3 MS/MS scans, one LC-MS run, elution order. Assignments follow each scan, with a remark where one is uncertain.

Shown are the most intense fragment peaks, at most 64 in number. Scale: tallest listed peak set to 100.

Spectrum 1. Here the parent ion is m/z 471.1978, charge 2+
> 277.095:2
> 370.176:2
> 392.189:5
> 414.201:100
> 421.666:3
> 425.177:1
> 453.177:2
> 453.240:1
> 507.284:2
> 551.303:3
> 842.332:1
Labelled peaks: 842.33: y6, 421.67: y6++
Best hit: VTM[+15.9949]NMC[+71.0371]R, 40%; or VTMNM[+15.9949]C[+71.0371]R, 15%
The site of the modification is ambiguous.

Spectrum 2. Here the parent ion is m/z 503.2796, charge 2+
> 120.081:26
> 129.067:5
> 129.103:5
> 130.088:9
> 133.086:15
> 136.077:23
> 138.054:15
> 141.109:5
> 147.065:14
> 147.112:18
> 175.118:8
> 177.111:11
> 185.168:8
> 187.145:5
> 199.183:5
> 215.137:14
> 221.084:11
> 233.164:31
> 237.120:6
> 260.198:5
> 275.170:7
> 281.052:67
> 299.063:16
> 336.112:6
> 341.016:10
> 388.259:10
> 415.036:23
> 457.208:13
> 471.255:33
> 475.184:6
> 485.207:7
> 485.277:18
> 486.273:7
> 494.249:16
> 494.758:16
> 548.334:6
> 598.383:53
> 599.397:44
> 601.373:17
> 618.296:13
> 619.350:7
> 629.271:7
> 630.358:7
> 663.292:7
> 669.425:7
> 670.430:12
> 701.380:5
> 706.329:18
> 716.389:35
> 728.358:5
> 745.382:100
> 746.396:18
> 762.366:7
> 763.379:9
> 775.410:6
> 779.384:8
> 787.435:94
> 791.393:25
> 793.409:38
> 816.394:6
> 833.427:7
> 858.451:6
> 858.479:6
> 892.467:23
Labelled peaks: 147.11: y1 +K, 275.17: y2 +Q, 388.26: y3 +L, 630.36: y5 +QN, 745.38: y6 +D, 858.48: y7 +L, 618.30: b5, 129.10: y1-H2O, 130.09: y1-NH3, 485.28: y4-NH3, 728.36: y6-NH3, 233.16: a2, 494.76: precursor-NH3++, 120.08: immonium F
Best hit: FLDQNLQK, 90%

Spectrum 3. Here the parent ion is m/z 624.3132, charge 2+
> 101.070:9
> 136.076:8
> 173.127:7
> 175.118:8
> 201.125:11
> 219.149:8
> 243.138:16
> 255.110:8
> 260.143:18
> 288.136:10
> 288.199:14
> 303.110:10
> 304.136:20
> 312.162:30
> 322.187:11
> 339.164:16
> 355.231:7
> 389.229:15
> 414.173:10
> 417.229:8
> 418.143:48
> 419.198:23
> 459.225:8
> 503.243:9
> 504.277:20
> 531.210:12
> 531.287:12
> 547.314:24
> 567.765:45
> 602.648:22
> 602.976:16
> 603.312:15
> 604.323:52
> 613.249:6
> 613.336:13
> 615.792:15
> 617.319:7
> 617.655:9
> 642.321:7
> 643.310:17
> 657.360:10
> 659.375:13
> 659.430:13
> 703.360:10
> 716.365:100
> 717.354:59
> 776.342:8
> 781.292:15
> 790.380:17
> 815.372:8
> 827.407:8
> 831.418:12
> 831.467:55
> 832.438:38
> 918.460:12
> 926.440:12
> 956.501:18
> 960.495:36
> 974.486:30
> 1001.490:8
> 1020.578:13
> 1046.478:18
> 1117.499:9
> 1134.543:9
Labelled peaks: 175.12: y1 +R, 322.19: y2 +F, 604.32: y6, 832.44: y8 +DL, 960.50: y9 +Q, 1134.54: y10 +C[+71.0371], 567.77: y10++, 288.14: b2 +LC[+71.0371], 926.44: b9, 1117.50: y10-NH3, 260.14: a2, 615.79: precursor-NH3++, 101.07: immonium Q
Best hit: LC[+71.0371]QDLGPGAFR, 90%

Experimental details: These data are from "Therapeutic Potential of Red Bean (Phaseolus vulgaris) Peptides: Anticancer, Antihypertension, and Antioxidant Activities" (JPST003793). Sample origin: Homo sapiens. Sample conditions: strain: Caco-2 (colon adenocarcinoma); material: cells; treatment: untreated; time: 24 h; medium: DMEM with 10% fetal bovine serum; method: nanoLC-Q-TOF shotgun proteomics. Digestion: trypsin.